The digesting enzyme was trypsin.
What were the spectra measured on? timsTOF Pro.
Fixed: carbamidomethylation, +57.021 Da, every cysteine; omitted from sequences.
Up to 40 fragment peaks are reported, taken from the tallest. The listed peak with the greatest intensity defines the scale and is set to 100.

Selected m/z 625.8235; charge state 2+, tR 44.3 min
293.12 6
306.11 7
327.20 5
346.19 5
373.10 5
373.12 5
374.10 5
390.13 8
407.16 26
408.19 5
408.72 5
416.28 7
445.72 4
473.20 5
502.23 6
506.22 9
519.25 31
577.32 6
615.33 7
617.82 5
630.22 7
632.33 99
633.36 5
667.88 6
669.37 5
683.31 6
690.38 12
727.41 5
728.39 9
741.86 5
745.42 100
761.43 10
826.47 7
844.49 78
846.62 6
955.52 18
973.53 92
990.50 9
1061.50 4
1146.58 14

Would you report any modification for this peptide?
No modification to report.

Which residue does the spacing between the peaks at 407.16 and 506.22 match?
gap=99.06; residue=valine (V); residue mass=99.07

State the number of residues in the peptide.
Residue count: 10.

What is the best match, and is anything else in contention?
NYEVILTQDR [high]

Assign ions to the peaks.
745.42  y6
632.33  y5
973.53  y8
844.49  y7
519.25  y4
407.16  b3
955.52  y8-H2O
728.39  y6-NH3
506.22  b4
390.13  b3-NH3
826.47  y7-H2O
502.23  y4-NH3
727.41  y6-H2O